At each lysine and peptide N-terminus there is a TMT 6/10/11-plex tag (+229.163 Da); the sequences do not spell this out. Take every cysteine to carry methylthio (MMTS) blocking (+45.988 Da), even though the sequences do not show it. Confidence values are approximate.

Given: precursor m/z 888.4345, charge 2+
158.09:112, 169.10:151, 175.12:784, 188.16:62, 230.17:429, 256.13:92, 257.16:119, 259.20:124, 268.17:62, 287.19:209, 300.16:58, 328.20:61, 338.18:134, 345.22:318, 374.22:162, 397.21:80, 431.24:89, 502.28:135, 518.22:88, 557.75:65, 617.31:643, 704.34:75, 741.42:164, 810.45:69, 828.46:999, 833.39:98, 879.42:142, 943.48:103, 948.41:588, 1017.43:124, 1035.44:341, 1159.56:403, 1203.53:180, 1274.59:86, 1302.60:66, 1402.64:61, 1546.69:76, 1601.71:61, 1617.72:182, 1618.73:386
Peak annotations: 175.12 = y1 +R, 345.22 = y3 +AV, 741.42 = y7, 828.46 = y8 +S, 943.48 = y9 +D, 1159.56 = y11 +SE, 1274.59 = y12 +D, 1402.64 = y14 +GA, 287.19 = b1 +G, 374.22 = b2 +S, 431.24 = b3 +G, 502.28 = b4 +A, 617.31 = b5 +D, 704.34 = b6 +S, 833.39 = b7 +E, 948.41 = b8 +D, 1035.44 = b9 +S, 1203.53 = b11 +PA, 1302.60 = b12 +V, 158.09 = y1-NH3, 257.16 = y2-NH3, 328.20 = y3-NH3, 810.45 = y8-H2O, 1017.43 = b9-H2O, 259.20 = a1, 879.42 = p-H2O++, 169.10 = int(PA), 256.13 = int(SPA), 268.17 = int(PAV), 300.16 = int(AVE), 397.21 = int(PAVE), 230.17 = cleaved tag
Leading candidate: GSGADSEDSPAVEAVR
Chance of being right: 99%
Elemental formula: C69[13C]4H119N20[15N]O30
Mass error: +0.5 ppm
Matched intensity: 87%
Cleavages seen: 13 of 15
From protein: Delta-aminolevulinic acid dehydratase (ALAD, G1U6B2)
Residues whose order the peaks leave open: P10-A11, A14-V15

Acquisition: The specimen is from Oryctolagus cuniculus. The sample: strain: New Zealand White; material: left ventricular myocardium; tmt channels: daunorubicin-treated and saline control, 3 animals each. Proteins were cut into peptides with trypsin. Acquisition: HCD on Q Exactive.